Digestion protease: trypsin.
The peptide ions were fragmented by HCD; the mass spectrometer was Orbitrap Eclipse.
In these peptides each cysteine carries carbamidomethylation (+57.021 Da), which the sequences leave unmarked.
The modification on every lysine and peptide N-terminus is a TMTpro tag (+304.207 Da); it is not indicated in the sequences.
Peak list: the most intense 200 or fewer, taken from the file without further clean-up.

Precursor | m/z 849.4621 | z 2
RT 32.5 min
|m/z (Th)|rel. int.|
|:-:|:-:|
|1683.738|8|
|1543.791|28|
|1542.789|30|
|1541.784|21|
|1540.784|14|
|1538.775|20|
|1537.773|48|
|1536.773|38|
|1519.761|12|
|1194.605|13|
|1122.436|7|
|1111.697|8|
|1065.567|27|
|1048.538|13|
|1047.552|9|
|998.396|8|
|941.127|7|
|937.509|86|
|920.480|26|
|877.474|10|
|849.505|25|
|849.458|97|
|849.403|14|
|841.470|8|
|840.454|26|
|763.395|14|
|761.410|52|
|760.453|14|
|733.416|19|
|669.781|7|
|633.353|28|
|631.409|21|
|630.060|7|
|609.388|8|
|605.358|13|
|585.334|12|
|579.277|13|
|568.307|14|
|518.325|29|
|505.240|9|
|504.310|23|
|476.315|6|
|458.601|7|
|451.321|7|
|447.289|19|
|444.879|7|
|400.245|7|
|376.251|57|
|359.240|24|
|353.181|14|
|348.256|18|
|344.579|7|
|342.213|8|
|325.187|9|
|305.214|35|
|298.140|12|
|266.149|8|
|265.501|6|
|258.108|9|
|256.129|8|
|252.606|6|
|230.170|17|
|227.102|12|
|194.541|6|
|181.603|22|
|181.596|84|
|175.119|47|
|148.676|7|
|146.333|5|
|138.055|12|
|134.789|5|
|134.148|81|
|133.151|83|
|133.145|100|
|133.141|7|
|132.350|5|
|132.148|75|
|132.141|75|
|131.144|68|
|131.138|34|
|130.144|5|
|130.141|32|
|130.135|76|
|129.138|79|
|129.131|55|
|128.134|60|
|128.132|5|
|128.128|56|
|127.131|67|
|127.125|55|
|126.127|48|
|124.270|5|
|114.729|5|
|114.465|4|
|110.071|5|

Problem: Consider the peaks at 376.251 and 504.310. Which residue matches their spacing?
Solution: The difference is 128.059, which corresponds to glutamine (Q), residue mass 128.059.

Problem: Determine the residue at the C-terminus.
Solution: Arginine, symbol R.

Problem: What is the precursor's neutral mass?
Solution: Applying (m/z − 1.00728) × 2 yields 1696.910 Da.

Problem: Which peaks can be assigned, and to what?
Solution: y1 at 175.12; y3 at 359.24; y5 at 585.33; y8 at 840.45; y9 at 937.51; y10 at 1065.57; y11 at 1194.61; b1 at 376.25; b2 at 504.31; b3 at 633.35; b4 at 761.41; y3-NH3 at 342.21; y5-NH3 at 568.31; y9-NH3 at 920.48; y10-H2O at 1047.55; y10-NH3 at 1048.54; a1 at 348.26; a2 at 476.32; a3 at 605.36; a4 at 733.42; parent++ at 849.46; PE internal at 227.10; PAS internal at 256.13; QE internal at 258.11; PPA internal at 266.15; PEA internal at 298.14; PPAS internal at 353.18; PPASPE internal at 579.28; cleaved tag at 305.21; tag reporter at 126.13; tag reporter at 127.13; tag reporter at 127.13; tag reporter at 128.13; tag reporter at 128.13; tag reporter at 128.13; tag reporter at 129.13; tag reporter at 129.14; tag reporter at 130.14; tag reporter at 130.14; tag reporter at 130.14; tag reporter at 131.14; tag reporter at 131.14; tag reporter at 132.14; tag reporter at 132.15; tag reporter at 133.14; tag reporter at 133.15; tag reporter at 133.15; tag reporter at 134.15

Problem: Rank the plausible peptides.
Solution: AQEQPPASPEALR
Match probability: 99%
Runners-up: nothing close